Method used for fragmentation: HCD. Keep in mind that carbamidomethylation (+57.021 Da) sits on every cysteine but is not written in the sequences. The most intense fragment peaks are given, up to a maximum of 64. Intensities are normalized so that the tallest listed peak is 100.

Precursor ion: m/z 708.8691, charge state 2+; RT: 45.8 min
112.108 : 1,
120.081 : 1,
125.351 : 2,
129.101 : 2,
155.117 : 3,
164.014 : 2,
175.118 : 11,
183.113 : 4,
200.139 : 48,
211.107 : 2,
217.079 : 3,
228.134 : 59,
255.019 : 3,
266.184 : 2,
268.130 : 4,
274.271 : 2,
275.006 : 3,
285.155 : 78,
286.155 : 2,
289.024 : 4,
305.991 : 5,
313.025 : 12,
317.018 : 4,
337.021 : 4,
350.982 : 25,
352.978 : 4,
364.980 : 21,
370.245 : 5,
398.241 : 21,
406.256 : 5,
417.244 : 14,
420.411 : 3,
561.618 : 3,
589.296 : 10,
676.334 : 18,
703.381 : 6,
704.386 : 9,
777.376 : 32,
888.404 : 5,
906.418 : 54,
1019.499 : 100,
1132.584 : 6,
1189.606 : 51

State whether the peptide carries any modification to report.
Nope.

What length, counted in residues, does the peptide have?
The peptide is 13 residues long.

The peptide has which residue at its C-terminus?
R = arginine.

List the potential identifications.
NLGIIETSGDIER
Reliability: 0.99

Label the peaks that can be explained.
y1 at 175.118; y3 at 417.244; y5 at 589.296; y6 at 676.334; y7 at 777.376; y8 at 906.418; y9 at 1019.499; y10 at 1132.584; y11 at 1189.606; b2 at 228.134; b3 at 285.155; b4 at 398.241; y2-18 at 286.155; y8-18 at 888.404; b2-17 at 211.107; b3-17 at 268.130; a2 at 200.139; a4 at 370.245

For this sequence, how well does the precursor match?
Against the calculated m/z of 708.8701, the error is -1.4 ppm.